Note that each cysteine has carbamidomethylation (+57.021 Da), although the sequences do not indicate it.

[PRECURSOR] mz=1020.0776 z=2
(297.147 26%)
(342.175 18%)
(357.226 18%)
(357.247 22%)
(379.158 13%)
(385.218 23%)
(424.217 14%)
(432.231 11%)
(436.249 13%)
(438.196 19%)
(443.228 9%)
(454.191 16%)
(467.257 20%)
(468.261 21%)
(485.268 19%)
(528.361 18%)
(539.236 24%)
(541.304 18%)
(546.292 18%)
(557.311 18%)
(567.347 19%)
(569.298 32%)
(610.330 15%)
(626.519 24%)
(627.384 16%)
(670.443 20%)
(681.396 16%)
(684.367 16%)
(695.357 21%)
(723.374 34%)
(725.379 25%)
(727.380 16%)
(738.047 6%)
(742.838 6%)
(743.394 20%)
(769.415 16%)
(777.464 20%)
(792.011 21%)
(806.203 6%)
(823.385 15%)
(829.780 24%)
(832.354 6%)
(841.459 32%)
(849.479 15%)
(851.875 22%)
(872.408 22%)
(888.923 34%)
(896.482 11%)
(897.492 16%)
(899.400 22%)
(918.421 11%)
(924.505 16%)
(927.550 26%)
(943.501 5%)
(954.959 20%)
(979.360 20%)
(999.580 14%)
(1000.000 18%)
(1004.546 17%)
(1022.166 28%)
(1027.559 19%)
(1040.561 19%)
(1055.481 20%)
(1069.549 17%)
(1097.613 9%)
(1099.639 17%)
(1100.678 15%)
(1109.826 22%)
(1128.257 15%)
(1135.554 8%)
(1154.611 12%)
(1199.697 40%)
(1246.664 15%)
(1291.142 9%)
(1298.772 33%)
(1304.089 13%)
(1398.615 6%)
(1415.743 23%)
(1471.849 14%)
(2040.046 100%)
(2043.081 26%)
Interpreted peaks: b5 (342.175), y3 (357.247), a8 (541.304), b8 (569.298), y6 (670.443), b10-H2O (723.374), y17++ (849.479), y19++ (927.550), y9 (999.580), b13 (1040.561), b14 (1154.611), y11 (1199.697), y12 (1298.772)
Hits: {"GGAGVGGITAVTVNQSLLSPLK": "fairly confident, 90%"}
Calculated monoisotopic mass: 2038.1423 Da
Error: -0.8 ppm
Share of listed intensity explained: 20%
Backbone bonds with an ion: 9 of 21
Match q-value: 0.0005
Source protein: Keratin, type II cytoskeletal 8 (Krt8, P11679)
Residues: 62-83
Protein's organism: Mus musculus
Stretches of unproven order: G1-A3, G4-V5, G6-I8, T9-A10, T12-V13, Q15-S16, L17-S19, P20-K22

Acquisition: Organism of origin: Mus musculus. Conditions of this sample: material: sperm from caudal epididymis; time: 8 weeks old; multiplexed genotypes: Tmem232 knockout and wild type. The digestion used trypsin. The instrument used was timsTOF Pro. Charge deconvolution was applied to those fragments whose charge was readable.